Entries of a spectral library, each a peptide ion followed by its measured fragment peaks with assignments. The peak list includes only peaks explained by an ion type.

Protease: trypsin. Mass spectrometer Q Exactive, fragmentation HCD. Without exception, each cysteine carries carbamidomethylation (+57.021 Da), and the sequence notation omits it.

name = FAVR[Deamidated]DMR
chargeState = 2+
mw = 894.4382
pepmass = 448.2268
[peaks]
#1 104.053 : 2 = imm(M)
#2 120.081 : 100 = imm(F)
#3 143.118 : 7 = int(AV-CO)
#4 171.114 : 3 = int(AV)
#5 175.119 : 8 = y1
#6 191.118 : 39 = a2
#7 219.113 : 33 = b2
#8 306.159 : 57 = y2
#9 318.182 : 2 = b3
#10 330.660 : 3 = y5-NH3++
#11 421.187 : 22 = y3
#12 561.245 : 13 = y4-NH3
#13 578.272 : 10 = y4
#14 660.314 : 21 = y5-NH3
#15 677.341 : 16 = y5
#16 731.350 : 13 = y6-NH3
#17 748.379 : 10 = y6
Est. probability: 90%

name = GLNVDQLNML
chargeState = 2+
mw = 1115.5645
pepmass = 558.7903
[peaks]
#1 104.053 : 100 = imm(M)
#2 132.102 : 51 = y1
#3 143.118 : 98 = a2
#4 171.113 : 48 = b2
#5 186.124 : 21 = int(NV-CO)
#6 214.119 : 19 = int(NV)
#7 214.154 : 6 = int(QL-CO)
#8 215.103 : 7 = int(VD)
#9 218.096 : 17 = int(NM-CO)
#10 228.134 : 24 = int(LN)
#11 242.151 : 9 = int(QL)
#12 244.092 : 36 = int(DQ)
#13 246.090 : 15 = int(NM)
#14 263.142 : 44 = y2
#15 285.156 : 65 = b3
#16 329.144 : 13 = int(NVD)
#17 356.230 : 13 = a4
#18 357.177 : 13 = int(DQL)
#19 359.175 : 11 = y3-H2O
#20 377.183 : 10 = y3
#21 384.223 : 12 = b4
#22 457.205 : 10 = int(NVDQ)
#23 471.219 : 10 = int(DQLN)
#24 481.240 : 6 = b5-H2O
#25 499.249 : 8 = b5
#26 609.300 : 8 = b6-H2O
#27 610.287 : 12 = b6-NH3
#28 627.309 : 15 = b6
#29 722.381 : 6 = b7-H2O
#30 723.366 : 9 = b7-NH3
#31 740.392 : 16 = b7
#32 854.433 : 7 = b8
Est. probability: 99%

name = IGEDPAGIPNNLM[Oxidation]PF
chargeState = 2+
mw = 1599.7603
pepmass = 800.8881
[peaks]
#1 120.081 : 2 = imm(F)
#2 166.087 : 3 = y1
#3 169.097 : 4 = int(PA)
#4 171.113 : 3 = b2
#5 212.104 : 4 = int(PN)
#6 226.119 : 8 = int(PAG)
#7 245.096 : 2 = int(M[Oxidation]P)
#8 263.139 : 100 = y2
#9 302.096 : 3 = int(GED)
#10 326.146 : 12 = int(PNN)
#11 339.203 : 14 = int(PAGI)
#12 341.146 : 4 = int(DPAG)
#13 346.176 : 3 = y3-CH4SO
#14 375.169 : 2 = int(NLM[Oxidation])
#15 392.166 : 3 = y3-H2O
#16 410.174 : 10 = y3
#17 415.182 : 7 = b4
#18 439.229 : 14 = int(IPNN)
#19 489.213 : 2 = int(NNLM[Oxidation])
#20 505.244 : 6 = y4-H2O
#21 583.269 : 3 = b6
#22 586.265 : 29 = int(PNNLM[Oxidation])
#23 622.280 : 2 = b7-H2O
#24 640.293 : 14 = b7
#25 725.384 : 3 = a8
#26 735.367 : 2 = b8-H2O
#27 753.378 : 30 = b8
#28 784.399 : 5 = y7-CH4SO
#29 831.376 : 2 = y7-NH3
#30 848.395 : 11 = y7
#31 964.471 : 3 = b10
#32 1061.479 : 2 = b11-NH3
#33 1078.522 : 9 = b11
#34 1191.589 : 3 = b12
Est. probability: 99%

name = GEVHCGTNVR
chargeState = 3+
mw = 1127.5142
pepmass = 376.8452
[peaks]
#1 102.055 : 28 = imm(E)
#2 110.072 : 73 = imm(H)
#3 133.043 : 13 = imm(C(cam))
#4 158.093 : 4 = y1-NH3
#5 159.077 : 56 = a2
#6 175.119 : 31 = y1
#7 187.071 : 23 = b2
#8 209.140 : 14 = int(VH-CO)
#9 237.135 : 44 = int(VH)
#10 257.162 : 5 = y2-NH3
#11 274.187 : 20 = y2
#12 298.095 : 9 = int(HC)
#13 371.205 : 8 = y3-NH3
#14 388.231 : 32 = y3
#15 397.166 : 8 = int(VHC)
#16 413.194 : 11 = y7-H2O++
#17 422.198 : 65 = y7++
#18 471.732 : 9 = y8++
#19 489.277 : 10 = y4
#20 527.247 : 6 = y9-H2O++
#21 528.290 : 6 = y5-H2O
#22 529.277 : 3 = y5-NH3
#23 546.301 : 34 = y5
#24 565.217 : 4 = b5-H2O
#25 688.318 : 16 = y6-H2O
#26 689.307 : 14 = y6-NH3
#27 706.331 : 100 = y6
#28 843.384 : 5 = y7
Est. probability: 99%

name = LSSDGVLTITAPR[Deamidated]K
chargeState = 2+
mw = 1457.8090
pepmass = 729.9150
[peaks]
#1 129.102 : 13 = y1-H2O
#2 173.129 : 19 = a2
#3 201.123 : 30 = b2
#4 260.087 : 13 = int(SDG)
#5 272.122 : 17 = int(DGV)
#6 384.224 : 35 = y3-NH3
#7 401.249 : 100 = y3
#8 472.289 : 32 = y4
#9 541.259 : 15 = b6-H2O
#10 573.337 : 17 = y5
#11 686.420 : 14 = y6
#12 787.471 : 53 = y7
#13 900.564 : 57 = y8
Est. probability: 90%